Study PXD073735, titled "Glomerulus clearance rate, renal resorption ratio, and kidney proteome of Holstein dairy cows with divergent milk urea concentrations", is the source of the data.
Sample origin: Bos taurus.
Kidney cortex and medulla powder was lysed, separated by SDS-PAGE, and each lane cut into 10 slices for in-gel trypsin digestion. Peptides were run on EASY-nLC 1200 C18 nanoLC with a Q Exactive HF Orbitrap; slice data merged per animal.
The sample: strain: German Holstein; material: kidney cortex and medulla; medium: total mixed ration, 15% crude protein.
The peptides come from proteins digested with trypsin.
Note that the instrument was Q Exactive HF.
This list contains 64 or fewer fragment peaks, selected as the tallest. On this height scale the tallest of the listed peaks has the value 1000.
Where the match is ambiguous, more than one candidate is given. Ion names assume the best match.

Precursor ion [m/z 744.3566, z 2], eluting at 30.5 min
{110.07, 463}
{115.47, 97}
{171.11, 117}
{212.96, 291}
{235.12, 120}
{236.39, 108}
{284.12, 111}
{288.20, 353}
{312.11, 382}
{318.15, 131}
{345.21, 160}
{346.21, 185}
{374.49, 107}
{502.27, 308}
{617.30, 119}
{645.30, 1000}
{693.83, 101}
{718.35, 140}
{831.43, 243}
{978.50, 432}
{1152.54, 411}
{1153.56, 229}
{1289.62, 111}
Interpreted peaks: 110.07 imm. H; 171.11 a2; 235.12 int. PH; 284.12 int. HC(+71.04)-CO; 312.11 int. HC(+71.04); 318.15 b3-H2O; 502.27 y5; 617.30 y6; 645.30 y11^2; 693.83 y12^2; 718.35 y7; 831.43 y8; 978.50 y9; 1152.54 y10; 1289.62 y11
Leading candidate: TPHC(+71.04)FLTDQGAAR
Confidence in the match: very strong, 99%
Modifications: propionamide on C4
Molecular formula: C63H98N20O20S
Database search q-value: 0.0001
Protein match: Isoaspartyl peptidase/L-asparaginase (ASRGL1, Q32LE5)
Residues the ladder does not order: Q9-R13